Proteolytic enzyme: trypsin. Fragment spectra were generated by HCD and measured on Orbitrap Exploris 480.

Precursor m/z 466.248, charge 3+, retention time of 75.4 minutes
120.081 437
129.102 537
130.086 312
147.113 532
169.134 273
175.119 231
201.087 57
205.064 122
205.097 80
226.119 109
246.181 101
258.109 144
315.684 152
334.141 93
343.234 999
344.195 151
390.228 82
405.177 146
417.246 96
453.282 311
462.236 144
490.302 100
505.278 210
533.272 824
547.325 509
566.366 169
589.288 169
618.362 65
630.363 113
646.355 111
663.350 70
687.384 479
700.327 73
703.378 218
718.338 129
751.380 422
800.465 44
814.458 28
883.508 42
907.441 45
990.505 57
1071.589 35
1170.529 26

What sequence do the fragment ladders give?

The precursor at m/z 466.248, charge 3+, has a neutral mass of 1395.722 Da.

Stepping through the y ions from the C-terminus, beginning from water plus a proton (19.018):
y1 147.113: +128.095 = K
y2 246.181: +99.068 = V
y3 343.234: +97.053 = P
y4 490.302: +147.068 = F
y5 547.325: +57.023 = G
y7 751.380: +204.055 = possibly C + T, or G + M(+15.99) (order not shown)
Interval from the last y ion to the full peptide (MH+): 645.35 = unidentified residues

The b series goes from the N-terminus, and its starting value is a proton (1.007):
b? 462.236: +461.229 = unidentified residues
b? 533.272: +71.036 = A
b? 646.355: +113.083 = L/I
b? 703.378: +57.023 = G
b? 907.441: +204.063 = possibly C + T, or G + M(+15.99) (order not shown)

Between the cleavages of b 703.378 and y 547.325, by the precursor mass: 147.03 = M(+15.99)

Sequence with mass gaps: (461.229 Da)ALGM[+15.9949]GFPVK. L is written for L/I.

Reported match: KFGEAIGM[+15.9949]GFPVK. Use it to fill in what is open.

461.229: KFGE, 461.227 by calculation
Whole peptide: calculated 1395.722 Da, measured 1395.722.

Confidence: very high, 99%
Assignments:
147.113 → y1 +K
246.181 → y2 +V
343.234 → y3 +P
490.302 → y4 +F
547.325 → y5 +G
751.380 → y7 +GM[+15.9949]
462.236 → b4
533.272 → b5 +A
646.355 → b6 +I
703.378 → b7 +G
907.441 → b9 +M[+15.9949]G
129.102 → y1-H2O
130.086 → y1-NH3
630.363 → y6-CH4SO
687.384 → y7-CH4SO
800.465 → y8-CH4SO
990.505 → b10-CH4SO
505.278 → a5
618.362 → a6
201.087 → int(EA)
205.064 → int(GM[+15.9949])
205.097 → int(FG)
258.109 → int(GEA)
334.141 → int(FGE)
344.195 → int(FPV)
405.177 → int(FGEA)
120.081 → imm F